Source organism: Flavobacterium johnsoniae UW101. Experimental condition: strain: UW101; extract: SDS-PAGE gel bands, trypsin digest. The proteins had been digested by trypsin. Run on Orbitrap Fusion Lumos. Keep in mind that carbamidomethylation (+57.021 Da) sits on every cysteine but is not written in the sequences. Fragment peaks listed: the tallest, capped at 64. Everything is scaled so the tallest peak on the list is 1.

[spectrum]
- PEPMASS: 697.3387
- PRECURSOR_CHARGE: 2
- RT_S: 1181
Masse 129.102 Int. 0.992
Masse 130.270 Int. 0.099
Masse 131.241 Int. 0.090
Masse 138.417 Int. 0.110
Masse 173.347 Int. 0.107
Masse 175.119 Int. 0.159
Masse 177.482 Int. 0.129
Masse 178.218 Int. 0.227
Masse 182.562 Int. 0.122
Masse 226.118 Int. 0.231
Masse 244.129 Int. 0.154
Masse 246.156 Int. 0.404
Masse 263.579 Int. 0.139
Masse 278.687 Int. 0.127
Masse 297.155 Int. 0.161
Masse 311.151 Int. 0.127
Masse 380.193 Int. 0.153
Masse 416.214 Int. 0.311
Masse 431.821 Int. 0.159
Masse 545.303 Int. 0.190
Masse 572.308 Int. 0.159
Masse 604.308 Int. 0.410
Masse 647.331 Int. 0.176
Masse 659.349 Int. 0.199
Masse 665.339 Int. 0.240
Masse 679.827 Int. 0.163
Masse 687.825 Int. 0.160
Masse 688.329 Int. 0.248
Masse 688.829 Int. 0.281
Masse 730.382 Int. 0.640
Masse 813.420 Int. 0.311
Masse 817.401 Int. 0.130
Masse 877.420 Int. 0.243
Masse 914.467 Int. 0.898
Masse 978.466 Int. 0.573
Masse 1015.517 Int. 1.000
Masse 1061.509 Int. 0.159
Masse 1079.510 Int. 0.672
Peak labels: 175.12: y1 +R, 246.16: y2 +A, 545.30: y5 +GIE, 659.35: y6 +N, 730.38: y7 +A, 877.42: y8 +M[Oxidation], 978.47: y9 +T, 1079.51: y10 +T, 604.31: y11^2 +K, 416.21: b4, 813.42: y8-CH4SO, 914.47: y9-CH4SO, 1015.52: y10-CH4SO, 1061.51: y10-H2O, 572.31: y11-CH4SO^2, 297.16: b3-H2O, 665.34: p-CH4SO^2, 688.33: p-H2O^2, 688.83: p-NH3^2, 244.13: DK internal
Plausible peptides:
#1 ADKTTM[Oxidation]ANGIEAR: 0.99
Elemental formula: C55H96N18O22S
Precursor error: -2.8 ppm
Cleavages seen: 9 of 12
From protein: asparagine synthase (glutamine-hydrolyzing) (Fjoh_2252, A5FHP0)
Organism: Flavobacterium johnsoniae